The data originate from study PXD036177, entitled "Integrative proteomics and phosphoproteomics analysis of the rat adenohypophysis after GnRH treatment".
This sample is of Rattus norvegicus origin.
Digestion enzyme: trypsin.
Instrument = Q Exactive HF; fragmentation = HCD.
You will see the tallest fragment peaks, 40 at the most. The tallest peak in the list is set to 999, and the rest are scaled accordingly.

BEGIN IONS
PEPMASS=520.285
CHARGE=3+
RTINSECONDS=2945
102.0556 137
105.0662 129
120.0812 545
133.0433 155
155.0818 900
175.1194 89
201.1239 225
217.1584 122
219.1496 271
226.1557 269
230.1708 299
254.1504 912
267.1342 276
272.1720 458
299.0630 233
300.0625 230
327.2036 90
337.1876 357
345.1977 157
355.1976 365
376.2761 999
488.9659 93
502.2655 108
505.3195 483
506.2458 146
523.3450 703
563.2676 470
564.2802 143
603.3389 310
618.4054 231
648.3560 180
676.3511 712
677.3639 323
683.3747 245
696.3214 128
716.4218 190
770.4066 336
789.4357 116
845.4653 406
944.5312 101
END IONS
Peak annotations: 376.2761 [y1 +K[TMT6plex]]; 683.3747 [y3 +FC[Carbamidomethyl]]; 506.2458 [b2 +[TMT6plex]-EM[Oxidation]]; 676.3511 [b4 +VA]; 648.3560 [a4]; 102.0556 [immonium E]; 120.0812 [immonium F]; 133.0433 [immonium C(cam)]; 230.1708 [intact tag]
Possible peptides:
- [TMT6plex]-EM[Oxidation]VASLFC[Carbamidomethyl]K[TMT6plex] | 65%
- [TMT6plex]-EM[Oxidation]VALSFC[Carbamidomethyl]K[TMT6plex] | 25%
- [TMT6plex]-EM[Oxidation]VASLC[Carbamidomethyl]FK[TMT6plex] | 5%
Observed mass: 1557.833 Da